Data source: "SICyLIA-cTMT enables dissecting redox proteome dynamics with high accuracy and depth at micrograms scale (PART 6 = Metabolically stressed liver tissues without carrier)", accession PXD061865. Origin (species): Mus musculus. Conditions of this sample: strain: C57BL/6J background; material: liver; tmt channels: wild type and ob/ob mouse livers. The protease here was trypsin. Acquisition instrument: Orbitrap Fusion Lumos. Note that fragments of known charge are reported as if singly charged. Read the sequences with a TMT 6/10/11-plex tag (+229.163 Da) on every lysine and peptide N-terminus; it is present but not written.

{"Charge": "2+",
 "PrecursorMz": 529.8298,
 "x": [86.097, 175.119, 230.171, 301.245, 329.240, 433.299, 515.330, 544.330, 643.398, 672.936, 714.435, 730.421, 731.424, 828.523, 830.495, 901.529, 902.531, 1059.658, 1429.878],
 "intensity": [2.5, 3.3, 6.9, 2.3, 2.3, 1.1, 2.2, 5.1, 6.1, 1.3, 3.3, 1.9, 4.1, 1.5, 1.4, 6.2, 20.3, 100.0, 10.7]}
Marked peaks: 175.119 is y1; 515.330 is y5; 730.421 is y7; 329.240 is b1; 544.330 is b3; 714.435 is b5; 301.245 is a1; 86.097 is imm. L/I; 230.171 is cleaved tag
Candidate: VSQGLGLR
Certainty: 50%
Also possible: VSQVAIGR - 30%; VQSVGLAR - 5%
Different peptides fit this precursor.